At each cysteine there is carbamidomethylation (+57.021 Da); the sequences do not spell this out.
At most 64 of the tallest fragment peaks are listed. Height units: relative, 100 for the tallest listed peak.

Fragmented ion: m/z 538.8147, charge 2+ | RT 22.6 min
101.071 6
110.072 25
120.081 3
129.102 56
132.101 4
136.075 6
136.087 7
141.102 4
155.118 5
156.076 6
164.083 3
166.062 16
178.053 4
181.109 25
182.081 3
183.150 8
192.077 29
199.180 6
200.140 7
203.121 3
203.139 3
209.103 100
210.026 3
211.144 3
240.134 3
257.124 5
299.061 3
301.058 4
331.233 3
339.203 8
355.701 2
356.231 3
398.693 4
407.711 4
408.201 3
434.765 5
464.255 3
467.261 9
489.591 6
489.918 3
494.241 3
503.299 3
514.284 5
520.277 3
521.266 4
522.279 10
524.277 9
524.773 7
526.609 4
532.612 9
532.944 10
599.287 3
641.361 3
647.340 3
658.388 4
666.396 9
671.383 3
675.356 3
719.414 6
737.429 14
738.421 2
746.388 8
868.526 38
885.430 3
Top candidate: AHPIQQAKAL - 99%
Precursor mass error: +0.9 ppm; Matched intensity: 46%; Bond coverage: 7 of 9; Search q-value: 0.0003; Organism: Homo sapiens; Precursor neutral mass: 1075.615 Da; Order taken from the database: P3-I4
Fragment assignments:
101.071 6 immonium Q
110.072 25 immonium H
120.081 3 n/a
129.102 56 n/a
132.101 4 y1
136.075 6 n/a
136.087 7 n/a
141.102 4 n/a
155.118 5 n/a
156.076 6 n/a
164.083 3 n/a
166.062 16 n/a
178.053 4 n/a
181.109 25 a2
182.081 3 n/a
183.150 8 n/a
192.077 29 n/a
199.180 6 n/a
200.140 7 n/a
203.121 3 n/a
203.139 3 y2
209.103 100 b2
210.026 3 n/a
211.144 3 n/a
240.134 3 n/a
257.124 5 n/a
299.061 3 n/a
301.058 4 n/a
331.233 3 y3
339.203 8 internal PIQ
355.701 2 n/a
356.231 3 n/a
398.693 4 n/a
407.711 4 n/a
408.201 3 n/a
434.765 5 y8(2+)
464.255 3 b9-H2O(2+)
467.261 9 internal PIQQ
489.591 6 n/a
489.918 3 n/a
494.241 3 n/a
503.299 3 y9(2+)
514.284 5 n/a
520.277 3 n/a
521.266 4 n/a
522.279 10 n/a
524.277 9 n/a
524.773 7 n/a
526.609 4 n/a
532.612 9 n/a
532.944 10 n/a
599.287 3 n/a
641.361 3 y6-NH3
647.340 3 n/a
658.388 4 y6
666.396 9 internal PIQQAK
671.383 3 n/a
675.356 3 b6
719.414 6 n/a
737.429 14 n/a
738.421 2 n/a
746.388 8 b7
868.526 38 y8
885.430 3 n/a

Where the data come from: The sample was prepared from Homo sapiens. Recorded for this sample: material: prefrontal cortex, sarkosyl-insoluble filament extract; clinical group: FTLD-TDP type C; extract: sarkosyl-insoluble, chymotrypsin digest; fraction: 3. Digestion was done with chymotrypsin. These are HCD spectra acquired on Q Exactive Plus.